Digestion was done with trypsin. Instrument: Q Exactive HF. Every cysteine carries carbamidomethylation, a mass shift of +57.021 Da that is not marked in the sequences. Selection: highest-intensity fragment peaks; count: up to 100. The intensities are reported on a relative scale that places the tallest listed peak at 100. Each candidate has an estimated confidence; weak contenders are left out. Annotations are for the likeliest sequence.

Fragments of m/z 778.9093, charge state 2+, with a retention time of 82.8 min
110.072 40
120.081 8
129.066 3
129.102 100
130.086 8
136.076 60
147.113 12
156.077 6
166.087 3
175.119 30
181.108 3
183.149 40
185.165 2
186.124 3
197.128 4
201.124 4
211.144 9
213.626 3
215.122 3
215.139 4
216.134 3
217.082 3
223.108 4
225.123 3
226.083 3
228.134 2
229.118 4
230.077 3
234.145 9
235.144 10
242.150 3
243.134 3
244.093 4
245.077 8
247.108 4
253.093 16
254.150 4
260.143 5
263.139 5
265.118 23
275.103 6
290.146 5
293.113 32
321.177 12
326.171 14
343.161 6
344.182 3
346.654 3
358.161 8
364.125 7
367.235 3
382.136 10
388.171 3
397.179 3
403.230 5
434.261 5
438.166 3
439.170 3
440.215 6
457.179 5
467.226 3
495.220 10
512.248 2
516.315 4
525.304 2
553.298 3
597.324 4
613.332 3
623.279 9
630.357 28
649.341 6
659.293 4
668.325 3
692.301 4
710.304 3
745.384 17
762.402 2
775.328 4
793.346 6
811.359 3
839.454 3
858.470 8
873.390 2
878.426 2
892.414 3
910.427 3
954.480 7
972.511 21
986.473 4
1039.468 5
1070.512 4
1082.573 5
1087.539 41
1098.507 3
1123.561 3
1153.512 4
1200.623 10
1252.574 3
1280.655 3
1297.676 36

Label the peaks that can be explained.
175.119 = y1, 260.143 = b2, 290.146 = y2, 326.171 = int. PID, 343.161 = int. IDN, 403.230 = y3, 440.215 = int. PIDN, 512.248 = b9-H2O²⁺, 516.315 = y4, 553.298 = int. PIDNL, 613.332 = y5-NH3, 630.357 = y5, 649.341 = y11²⁺, 668.325 = int. PIDNLD, 745.384 = y6, 858.470 = y7, 910.427 = b8-NH3, 972.511 = y8, 1070.512 = y9-NH3, 1087.539 = y9, 1200.623 = y10, 1280.655 = y11-NH3, 1297.676 = y11

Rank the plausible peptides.
MKPIDNLDNLLDR - 99%

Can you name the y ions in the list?
y1, y2, y3, y4, y5, y6, y7, y8, y9, y10 and y11.

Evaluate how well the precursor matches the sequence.
The mass error is +0.8 ppm, as the calculated m/z is 778.9087.